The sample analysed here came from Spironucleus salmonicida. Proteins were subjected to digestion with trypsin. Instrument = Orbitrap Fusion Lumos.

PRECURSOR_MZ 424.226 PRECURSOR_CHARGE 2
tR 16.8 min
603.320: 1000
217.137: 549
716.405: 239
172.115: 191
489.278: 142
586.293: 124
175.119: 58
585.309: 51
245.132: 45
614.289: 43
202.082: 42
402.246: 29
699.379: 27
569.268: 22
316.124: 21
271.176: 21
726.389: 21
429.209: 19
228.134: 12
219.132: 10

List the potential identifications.
1) MINSNIR (0.99)

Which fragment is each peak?
175.119 is y1 | 202.082 is internal-NS | 217.137 is a2 | 228.134 is internal-IN | 245.132 is b2 | 271.176 is y2-NH3 | 316.124 is internal-NSN | 402.246 is y3 | 429.209 is internal-INSN | 489.278 is y4 | 585.309 is y5-H2O | 586.293 is y5-NH3 | 603.320 is y5 | 699.379 is y6-NH3 | 716.405 is y6